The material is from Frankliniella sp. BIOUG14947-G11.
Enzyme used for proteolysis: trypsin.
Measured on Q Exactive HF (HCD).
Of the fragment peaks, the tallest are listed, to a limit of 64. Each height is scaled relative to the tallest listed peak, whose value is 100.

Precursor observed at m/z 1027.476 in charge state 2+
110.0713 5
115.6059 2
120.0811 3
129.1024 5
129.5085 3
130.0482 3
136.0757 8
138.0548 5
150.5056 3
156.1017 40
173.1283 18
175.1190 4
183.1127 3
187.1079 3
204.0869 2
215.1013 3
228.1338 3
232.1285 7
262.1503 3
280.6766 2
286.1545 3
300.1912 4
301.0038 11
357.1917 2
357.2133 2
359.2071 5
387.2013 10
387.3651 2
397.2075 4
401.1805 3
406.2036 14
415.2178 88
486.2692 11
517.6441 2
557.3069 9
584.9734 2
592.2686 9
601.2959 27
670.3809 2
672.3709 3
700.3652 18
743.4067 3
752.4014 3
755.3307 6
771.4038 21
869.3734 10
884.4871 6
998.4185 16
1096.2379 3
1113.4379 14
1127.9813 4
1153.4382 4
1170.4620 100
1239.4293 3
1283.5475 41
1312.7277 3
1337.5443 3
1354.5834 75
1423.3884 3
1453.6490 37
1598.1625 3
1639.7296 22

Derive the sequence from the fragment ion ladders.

With a charge of 2+, the precursor at m/z 1027.476 amounts to 2052.937 Da as a neutral molecule.

y ions read from the C-terminal end; the starting point is water plus a proton (19.018):
y1 175.1190: +156.1012 = R
y2 262.1503: +87.0313 = S
y4 406.2036: +144.0533 = maybe G + S; order not shown
y ion 592.2686: +186.0650 = maybe W, or A + D, or E + G; order not shown
y ion 755.3307: +163.0621 = Y
y ion 869.3734: +114.0427 = N
y ion 998.4185: +129.0451 = E
y ion 1113.4379: +115.0194 = D
y ion 1170.4620: +57.0241 = G
y ion 1283.5475: +113.0855 = L/I
y ion 1354.5834: +71.0359 = A
y ion 1453.6490: +99.0656 = V
y ion 1639.7296: +186.0806 = W
From the last y ion to the whole peptide (MH+): 414.22 = a gap that this step does not resolve

b series, N-terminal residue first, counted from a proton (1.007):
b2 215.1013: +214.0940 = maybe D + V; order not shown
b ion 415.2178: +200.1165 = maybe L/I + S, or T + V; order not shown
b ion 601.2959: +186.0781 = W
b ion 700.3652: +99.0693 = V
b ion 771.4038: +71.0386 = A
b ion 884.4871: +113.0833 = L/I

Result: <gap 214.0940><gap 200.1165>WVALGDENY<gap 186.0650><gap 144.0533>SR, incomplete where a mass is shown. Mass does not tell L from I, so L stands for either.

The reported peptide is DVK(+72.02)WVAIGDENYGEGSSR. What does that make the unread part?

The gap of 214.0940 is DV, calculated 214.095.
The gap of 200.1165 is K(+72.02), calculated 200.116.
The gap of 186.0650 is GE, calculated 186.064.
The gap of 144.0533 is GS, calculated 144.053.
Peptide mass: 2052.939 Da (calculated).

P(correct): 90%
Peak annotations:
1170.4620 → y_11+
415.2178 → b_3+
1354.5834 → y_13+
1283.5475 → y_12+
1453.6490 → y_14+
601.2959 → b_4+
1639.7296 → y_15+
771.4038 → b_6+
700.3652 → b_5+
998.4185 → y_9+
406.2036 → y_4+
1113.4379 → y_10+
486.2692 → int VK(+72.02)W
387.2013 → int K(+72.02)W
869.3734 → y_8+
557.3069 → int K(+72.02)WVA
592.2686 → y_6+
136.0757 → Y immonium
884.4871 → b_7+
755.3307 → y_7+
359.2071 → int K(+72.02)W-CO
300.1912 → int VK(+72.02)
397.2075 → b_3-H2O+
1153.4382 → y_11-NH3+
175.1190 → y_1+
187.1079 → a_2+
672.3709 → a_5+
262.1503 → y_2+
743.4067 → a_6+
215.1013 → b_2+
286.1545 → int WV
357.1917 → int WVA